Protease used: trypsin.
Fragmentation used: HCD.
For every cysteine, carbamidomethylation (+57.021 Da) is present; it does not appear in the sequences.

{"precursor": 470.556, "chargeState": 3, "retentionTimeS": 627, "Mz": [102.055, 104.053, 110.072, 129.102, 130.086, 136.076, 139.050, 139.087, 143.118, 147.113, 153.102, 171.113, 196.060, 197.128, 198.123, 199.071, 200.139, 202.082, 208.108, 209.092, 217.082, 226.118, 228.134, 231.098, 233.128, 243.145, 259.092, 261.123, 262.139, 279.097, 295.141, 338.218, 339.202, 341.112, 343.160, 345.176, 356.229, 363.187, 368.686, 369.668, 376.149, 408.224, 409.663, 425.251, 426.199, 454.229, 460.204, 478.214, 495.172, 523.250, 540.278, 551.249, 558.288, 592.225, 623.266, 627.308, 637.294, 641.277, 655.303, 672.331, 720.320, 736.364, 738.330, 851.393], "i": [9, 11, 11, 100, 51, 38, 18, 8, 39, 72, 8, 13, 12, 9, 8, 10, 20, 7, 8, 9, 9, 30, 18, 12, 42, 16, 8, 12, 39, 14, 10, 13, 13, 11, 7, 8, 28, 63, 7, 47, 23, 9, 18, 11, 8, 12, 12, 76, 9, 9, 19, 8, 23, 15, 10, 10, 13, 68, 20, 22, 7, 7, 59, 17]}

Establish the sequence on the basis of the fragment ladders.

The neutral mass is 1408.646 Da for the 3+ precursor at m/z 470.556.

y ions: C-terminus first, starting mass water plus a proton (19.018):
y1 147.113: +128.095 = K
y2 262.139: +115.026 = D
y3 363.187: +101.048 = T
y4 478.214: +115.027 = D
y5 641.277: +163.063 = Y
y6 738.330: +97.053 = P
Spacing between the final y ion and MH+: 671.32 = an unread stretch

From a start of one proton (1.007), the b ions read from the N-terminal end:
b2 243.145: +242.138 = maybe E + L/I, or K + N; order not shown
b3 356.229: +113.084 = L/I
b5 558.288: +202.059 = maybe A + M, or D + S; order not shown
b6 672.331: +114.043 = N

Putting the steps together: [242.138]L[202.059]NPYDTDK. This is not a full sequence. Any L could be I.

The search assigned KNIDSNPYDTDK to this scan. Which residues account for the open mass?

242.138: KN, 242.138 by calculation
202.059: DS, 202.059 by calculation
Total: 1408.647 Da calculated, 1408.646 Da from the precursor.

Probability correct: 0.99
Interpreted peaks: 147.113 y1; 262.139 y2; 363.187 y3; 478.214 y4; 641.277 y5; 738.330 y6; 369.668 y6^2; 243.145 b2; 356.229 b3; 558.288 b5; 672.331 b6; 129.102 y1-H2O; 130.086 y1-NH3; 345.176 y3-H2O; 460.204 y4-H2O; 231.098 y4-NH3^2; 623.266 y5-H2O; 720.320 y6-H2O; 226.118 b2-NH3; 338.218 b3-H2O; 339.202 b3-NH3; 454.229 b4-NH3; 540.278 b5-H2O; 655.303 b6-NH3; 199.071 internal-DT-H2O; 200.139 internal-NI-CO; 202.082 internal-SN; 217.082 internal-DT; 228.134 internal-NI; 233.128 internal-PY-CO; 261.123 internal-PY; 279.097 internal-YD; 343.160 internal-NID; 376.149 internal-PYD; 495.172 internal-YDTD; 592.225 internal-PYDTD; 136.076 imm. Y